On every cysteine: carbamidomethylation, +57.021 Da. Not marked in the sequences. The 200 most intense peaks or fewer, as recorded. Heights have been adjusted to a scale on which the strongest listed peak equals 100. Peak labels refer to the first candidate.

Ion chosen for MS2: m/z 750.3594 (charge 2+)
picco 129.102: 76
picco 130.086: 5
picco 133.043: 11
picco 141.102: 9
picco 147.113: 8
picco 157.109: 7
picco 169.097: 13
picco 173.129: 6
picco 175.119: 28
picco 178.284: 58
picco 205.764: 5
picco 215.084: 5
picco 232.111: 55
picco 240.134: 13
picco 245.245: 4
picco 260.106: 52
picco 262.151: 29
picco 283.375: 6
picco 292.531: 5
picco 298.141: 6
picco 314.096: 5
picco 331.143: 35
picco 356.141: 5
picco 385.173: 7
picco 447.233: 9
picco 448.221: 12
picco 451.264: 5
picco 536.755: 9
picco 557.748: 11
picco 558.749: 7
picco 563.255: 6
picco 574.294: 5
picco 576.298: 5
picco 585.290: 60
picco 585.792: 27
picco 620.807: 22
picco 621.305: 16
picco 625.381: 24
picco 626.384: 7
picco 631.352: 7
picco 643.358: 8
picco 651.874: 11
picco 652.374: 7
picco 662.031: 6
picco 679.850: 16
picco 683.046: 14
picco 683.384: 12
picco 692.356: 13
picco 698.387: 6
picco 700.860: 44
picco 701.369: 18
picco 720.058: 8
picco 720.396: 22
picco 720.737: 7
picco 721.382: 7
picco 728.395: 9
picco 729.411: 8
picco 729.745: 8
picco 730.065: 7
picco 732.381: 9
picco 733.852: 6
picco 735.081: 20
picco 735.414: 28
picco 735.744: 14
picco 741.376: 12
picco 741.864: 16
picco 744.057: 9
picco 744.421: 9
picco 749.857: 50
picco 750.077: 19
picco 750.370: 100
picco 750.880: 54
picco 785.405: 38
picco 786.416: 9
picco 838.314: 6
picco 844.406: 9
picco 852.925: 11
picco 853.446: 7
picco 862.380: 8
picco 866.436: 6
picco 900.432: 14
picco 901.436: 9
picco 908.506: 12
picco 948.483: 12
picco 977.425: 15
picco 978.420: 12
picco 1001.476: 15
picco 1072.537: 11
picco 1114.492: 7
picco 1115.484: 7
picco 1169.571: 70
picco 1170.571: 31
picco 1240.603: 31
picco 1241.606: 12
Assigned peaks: 175.12 [y1 +R], 625.38 [y5], 785.41 [y6 +C], 900.43 [y7 +D], 1001.48 [y8 +T], 536.76 [y9++ +A], 1169.57 [y10 +P], 585.29 [y10++], 1240.60 [y11 +A], 620.81 [y11++], 260.11 [b2 +CV], 331.14 [b3 +A], 157.11 [y1-H2O], 133.04 [a1], 232.11 [a2], 240.13 [APA internal], 385.17 [PATD internal], 451.26 [PPQK internal], 585.79 [y10++ isotope], 621.31 [y11++ isotope], 626.38 [y5 isotope], 901.44 [y7 isotope], 1170.57 [y10 isotope], 1241.61 [y11 isotope]
Putative peptide: CVAPATDCPPQKR (prob. 0.99)
Mods: only the fixed ones
Elemental formula: C61H102N20O20S2
Theoretical neutral mass: 1498.7021 Da
Taxon: Mus musculus
Measured neutral mass: 1498.704 Da

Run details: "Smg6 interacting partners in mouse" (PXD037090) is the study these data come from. Sample source (organism): Mus musculus. The sample: material: chromatoid body from testis; genotype: control (Smg6 floxed, Ngn3-Cre negative); extract: DDX4 immunoprecipitation (chromatoid body isolation). The proteins had been digested by trypsin. MS/MS on LTQ Orbitrap Elite, fragmentation by HCD.